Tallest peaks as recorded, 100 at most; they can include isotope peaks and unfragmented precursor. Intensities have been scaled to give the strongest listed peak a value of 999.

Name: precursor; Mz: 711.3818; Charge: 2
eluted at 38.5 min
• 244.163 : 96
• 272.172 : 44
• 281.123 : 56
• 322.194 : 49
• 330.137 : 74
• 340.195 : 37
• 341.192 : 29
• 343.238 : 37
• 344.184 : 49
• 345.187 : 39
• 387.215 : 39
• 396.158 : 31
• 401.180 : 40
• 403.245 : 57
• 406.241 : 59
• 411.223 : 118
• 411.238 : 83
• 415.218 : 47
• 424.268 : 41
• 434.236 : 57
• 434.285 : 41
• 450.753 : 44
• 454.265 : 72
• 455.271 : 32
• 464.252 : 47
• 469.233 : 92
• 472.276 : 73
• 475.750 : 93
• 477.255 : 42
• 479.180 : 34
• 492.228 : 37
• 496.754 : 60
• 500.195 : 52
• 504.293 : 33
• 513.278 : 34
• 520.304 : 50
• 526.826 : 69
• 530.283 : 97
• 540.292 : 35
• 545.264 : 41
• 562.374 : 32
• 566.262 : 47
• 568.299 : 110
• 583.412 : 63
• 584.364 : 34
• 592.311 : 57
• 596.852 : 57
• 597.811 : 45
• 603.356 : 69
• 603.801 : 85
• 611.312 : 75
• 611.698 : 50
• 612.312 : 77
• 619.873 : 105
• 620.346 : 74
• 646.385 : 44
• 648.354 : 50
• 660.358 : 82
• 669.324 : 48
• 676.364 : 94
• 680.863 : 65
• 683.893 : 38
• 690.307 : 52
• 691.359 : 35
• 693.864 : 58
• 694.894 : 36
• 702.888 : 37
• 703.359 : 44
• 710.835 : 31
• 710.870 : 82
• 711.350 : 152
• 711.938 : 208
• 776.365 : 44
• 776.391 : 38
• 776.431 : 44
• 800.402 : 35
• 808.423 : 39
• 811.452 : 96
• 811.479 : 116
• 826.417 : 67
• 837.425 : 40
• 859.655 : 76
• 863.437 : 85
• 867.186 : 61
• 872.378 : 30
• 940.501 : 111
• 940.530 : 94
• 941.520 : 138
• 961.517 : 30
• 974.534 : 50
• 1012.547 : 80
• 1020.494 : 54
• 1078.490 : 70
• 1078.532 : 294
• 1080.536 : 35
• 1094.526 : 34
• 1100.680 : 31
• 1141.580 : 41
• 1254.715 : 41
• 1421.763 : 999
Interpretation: APIEAEPELEVPK
Confidence: fair, 65%
Lower-ranked matches: something unlisted - speculative, 35%
Precursor neutral mass: 1420.749 Da
Ion assignments:
411.223 → b4
940.501 → y8
244.163 → y2
811.452 → y7
611.312 → b6
472.276 → y4
454.265 → y4-H2O
464.252 → b5-H2O
343.238 → y3
455.271 → y4-H2O iso1

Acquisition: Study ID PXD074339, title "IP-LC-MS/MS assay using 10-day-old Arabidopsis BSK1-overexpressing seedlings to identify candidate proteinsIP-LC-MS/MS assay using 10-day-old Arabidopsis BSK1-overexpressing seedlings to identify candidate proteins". Sample from Arabidopsis thaliana. Conditions of this sample: material: seedlings; time: 10 days; extract: anti-GFP immunoprecipitation. Protease used: trypsin. Data were collected with CID fragmentation on timsTOF Pro.